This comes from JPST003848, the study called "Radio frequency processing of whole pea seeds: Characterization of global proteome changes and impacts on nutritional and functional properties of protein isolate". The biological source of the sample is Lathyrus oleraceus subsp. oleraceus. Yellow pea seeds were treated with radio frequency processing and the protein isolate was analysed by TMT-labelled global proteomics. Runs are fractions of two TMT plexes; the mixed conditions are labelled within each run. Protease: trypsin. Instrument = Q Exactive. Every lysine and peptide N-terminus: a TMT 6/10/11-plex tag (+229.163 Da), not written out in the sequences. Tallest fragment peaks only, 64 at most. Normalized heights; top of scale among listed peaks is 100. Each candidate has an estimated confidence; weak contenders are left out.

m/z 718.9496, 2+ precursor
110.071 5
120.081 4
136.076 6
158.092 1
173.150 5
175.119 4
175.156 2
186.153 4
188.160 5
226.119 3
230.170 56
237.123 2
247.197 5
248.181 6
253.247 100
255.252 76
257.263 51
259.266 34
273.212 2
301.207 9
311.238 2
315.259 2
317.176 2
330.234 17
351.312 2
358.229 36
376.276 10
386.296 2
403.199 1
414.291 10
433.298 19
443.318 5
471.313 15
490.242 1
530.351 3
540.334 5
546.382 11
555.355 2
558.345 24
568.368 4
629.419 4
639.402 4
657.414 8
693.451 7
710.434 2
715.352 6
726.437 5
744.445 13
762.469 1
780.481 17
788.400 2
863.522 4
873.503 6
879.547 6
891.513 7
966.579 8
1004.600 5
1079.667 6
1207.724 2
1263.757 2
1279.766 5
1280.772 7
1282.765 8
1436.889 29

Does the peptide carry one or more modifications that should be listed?
None.

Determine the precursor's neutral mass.
Result 1435.885 Da; calc: (m/z − 1.00728) × 2.

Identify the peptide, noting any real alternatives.
QLSVSFLGK
Match probability: 0.99

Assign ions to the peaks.
tag ion = 230.170 | b1 = 358.229 | p = 1436.889 | b3 = 558.345 | y2 = 433.298 | y5 = 780.481 | a1 = 330.234 | b2 = 471.313 | b5 = 744.445 | y3 = 546.382 | y1 = 376.276 | y7 = 966.579 | b4 = 657.414 | b6 = 891.513 | y4 = 693.451 | y6 = 879.547 | y8 = 1079.667 | b6-18 = 873.503 | b5-18 = 726.437 | y8(2+) = 540.334 | a2 = 443.318 | b7 = 1004.600 | a4 = 629.419 | b4-18 = 639.402 | a6 = 863.522 | immonium F = 120.081 | a3 = 530.351 | p-17(2+) = 710.434 | y5-18 = 762.469

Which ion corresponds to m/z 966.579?
m/z 966.579: y7, the last 7 residues (SVSFLGK), charge 1+.